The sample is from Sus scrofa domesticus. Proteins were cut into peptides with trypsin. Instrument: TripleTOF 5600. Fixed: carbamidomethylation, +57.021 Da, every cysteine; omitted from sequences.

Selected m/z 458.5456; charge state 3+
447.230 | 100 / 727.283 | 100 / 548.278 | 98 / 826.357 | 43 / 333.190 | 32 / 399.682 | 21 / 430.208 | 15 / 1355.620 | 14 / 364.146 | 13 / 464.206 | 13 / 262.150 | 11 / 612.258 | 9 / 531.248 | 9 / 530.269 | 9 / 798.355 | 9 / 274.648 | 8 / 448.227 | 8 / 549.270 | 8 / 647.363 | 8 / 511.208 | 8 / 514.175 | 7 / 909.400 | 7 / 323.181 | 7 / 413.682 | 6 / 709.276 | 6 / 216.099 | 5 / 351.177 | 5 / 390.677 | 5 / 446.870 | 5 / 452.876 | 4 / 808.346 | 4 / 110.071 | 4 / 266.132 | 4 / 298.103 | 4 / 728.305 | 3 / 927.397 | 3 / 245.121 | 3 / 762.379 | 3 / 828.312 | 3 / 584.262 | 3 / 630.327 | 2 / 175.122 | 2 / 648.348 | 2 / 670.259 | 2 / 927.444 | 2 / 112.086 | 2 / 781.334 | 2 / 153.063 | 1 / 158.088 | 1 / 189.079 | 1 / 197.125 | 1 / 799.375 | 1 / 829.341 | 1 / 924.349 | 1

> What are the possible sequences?
GGVHCTDVTNASR - confident, 99%

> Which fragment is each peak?
447.230 -> y4; 727.283 -> b7; 548.278 -> y5; 826.357 -> b8; 333.190 -> y3; 430.208 -> y4-17; 364.146 -> b7^2+; 464.206 -> b9^2+; 262.150 -> y2; 612.258 -> b6; 531.248 -> y5-17; 530.269 -> y5-18; 798.355 -> a8; 274.648 -> y5^2+; 511.208 -> b5; 514.175 -> internal HCTD; 909.400 -> b9-18; 323.181 -> a4; 413.682 -> b8^2+; 709.276 -> b7-18; 216.099 -> internal TN; 351.177 -> b4; 452.876 -> p-17^3+; 808.346 -> b8-18; 110.071 -> imm. H; 266.132 -> y5-17^2+; 927.397 -> b9; 245.121 -> y2-17; 762.379 -> y7; 584.262 -> a6; 630.327 -> y6-17; 175.122 -> y1; 112.086 -> imm. R-17

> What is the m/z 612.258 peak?
m/z 612.258 is b6: the first 6 residues (GGVHCT), charge 1+.